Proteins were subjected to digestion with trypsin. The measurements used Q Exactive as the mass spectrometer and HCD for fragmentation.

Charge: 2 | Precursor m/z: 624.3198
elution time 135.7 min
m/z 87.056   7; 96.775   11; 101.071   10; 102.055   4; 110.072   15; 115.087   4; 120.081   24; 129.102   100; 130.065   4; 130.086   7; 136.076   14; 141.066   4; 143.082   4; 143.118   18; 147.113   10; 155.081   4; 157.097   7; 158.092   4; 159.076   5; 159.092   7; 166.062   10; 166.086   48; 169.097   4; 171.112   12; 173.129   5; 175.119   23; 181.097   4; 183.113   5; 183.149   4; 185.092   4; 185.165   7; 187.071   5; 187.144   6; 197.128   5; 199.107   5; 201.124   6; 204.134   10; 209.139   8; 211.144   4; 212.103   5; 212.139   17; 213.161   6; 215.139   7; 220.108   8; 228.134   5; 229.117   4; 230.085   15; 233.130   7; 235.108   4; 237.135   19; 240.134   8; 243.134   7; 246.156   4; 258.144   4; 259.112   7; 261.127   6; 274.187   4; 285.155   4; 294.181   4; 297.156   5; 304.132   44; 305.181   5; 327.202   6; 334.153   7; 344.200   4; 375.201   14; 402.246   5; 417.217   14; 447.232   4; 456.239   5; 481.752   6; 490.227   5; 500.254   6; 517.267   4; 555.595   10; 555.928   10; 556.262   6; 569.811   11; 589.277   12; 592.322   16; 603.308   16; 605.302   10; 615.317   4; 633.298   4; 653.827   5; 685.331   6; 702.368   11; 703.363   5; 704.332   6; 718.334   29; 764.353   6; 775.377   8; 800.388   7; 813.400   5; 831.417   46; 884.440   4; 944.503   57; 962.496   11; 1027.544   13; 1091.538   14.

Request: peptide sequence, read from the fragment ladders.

Converting the precursor at m/z 624.3198 (2+) to neutral mass gives 1246.625 Da.

y ions: C-terminus first, starting mass water plus a proton (19.018):
y1 175.119: +156.101 = R
y3 375.201: +200.082 = possibly A + E (order not shown)
y4 490.227: +115.026 = D
y5 603.308: +113.081 = L/I
y6 718.334: +115.026 = D
y7 831.417: +113.083 = L/I
y8 944.503: +113.086 = L/I
y9 1091.538: +147.035 = M(+15.99)
Interval from the last y ion to the full peptide (MH+): 156.09 = V with the terminal +57.02

b ladder as read from the N-terminus, with a proton (1.007) as the base:
b1 157.097: +156.090 = V with the terminal +57.02
b2 304.132: +147.035 = M(+15.99)
b3 417.217: +113.085 = L/I

Together the steps give [Carbamidomethyl]-VM[Oxidation]LLDLD<gap 200.082>R, with each open stretch written as its mass. Mass does not tell L from I, so L stands for either.

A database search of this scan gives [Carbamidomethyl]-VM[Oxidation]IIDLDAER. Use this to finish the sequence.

Gap 200.082 -> AE (200.080)
The whole peptide comes to 1246.623 Da, against 1246.625 measured.

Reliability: 85%
Ion assignments: 175.119 [y1] | 375.201 [y3] | 490.227 [y4] | 603.308 [y5] | 718.334 [y6] | 831.417 [y7] | 944.503 [y8] | 1091.538 [y9] | 157.097 [b1] | 304.132 [b2] | 417.217 [b3] | 158.092 [y1-NH3] | 1027.544 [y9-CH4SO] | 240.134 [b2-CH4SO] | 129.102 [a1] | 592.322 [p-CH4SO++] | 615.317 [p-H2O++] | 102.055 [immonium E]